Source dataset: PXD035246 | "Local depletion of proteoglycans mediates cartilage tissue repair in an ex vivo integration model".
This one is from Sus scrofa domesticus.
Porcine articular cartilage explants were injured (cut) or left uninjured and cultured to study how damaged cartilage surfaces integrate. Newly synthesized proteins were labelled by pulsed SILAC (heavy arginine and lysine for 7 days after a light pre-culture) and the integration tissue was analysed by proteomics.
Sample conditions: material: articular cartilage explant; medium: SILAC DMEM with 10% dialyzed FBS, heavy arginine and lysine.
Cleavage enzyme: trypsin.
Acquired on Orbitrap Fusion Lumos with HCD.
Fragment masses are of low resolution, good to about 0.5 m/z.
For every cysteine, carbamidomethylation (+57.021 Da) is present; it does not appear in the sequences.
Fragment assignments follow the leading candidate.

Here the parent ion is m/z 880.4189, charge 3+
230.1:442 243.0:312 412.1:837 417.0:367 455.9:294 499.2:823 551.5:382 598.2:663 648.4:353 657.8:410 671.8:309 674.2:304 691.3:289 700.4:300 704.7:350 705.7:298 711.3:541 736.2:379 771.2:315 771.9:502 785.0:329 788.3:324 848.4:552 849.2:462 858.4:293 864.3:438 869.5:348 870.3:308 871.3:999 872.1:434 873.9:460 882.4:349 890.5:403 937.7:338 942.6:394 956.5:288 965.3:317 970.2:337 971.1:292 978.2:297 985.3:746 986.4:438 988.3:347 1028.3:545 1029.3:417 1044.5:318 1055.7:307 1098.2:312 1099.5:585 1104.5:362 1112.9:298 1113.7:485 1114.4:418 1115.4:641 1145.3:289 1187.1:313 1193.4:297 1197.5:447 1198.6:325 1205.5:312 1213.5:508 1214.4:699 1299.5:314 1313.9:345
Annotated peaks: 871.3 [y8], 412.1 [y4], 499.2 [y5], 985.3 [y9], 598.2 [y6], 711.3 [y7], 1213.5 [y11], 986.4 [y9 M+1], 1114.4 [b21 2+], 965.3 [b18 2+], 243.0 [b2]
Proposed sequence: IESSSSHVAEGQTLDLNCLVSGQAH
Probability correct: 0.99
Precursor mass error: +2.1 ppm; Intensity explained: 25%; Bond coverage: 8 of 24; Order not fixed by the main ion series: I1-E2, S3-L14, D15-L16, G22-H25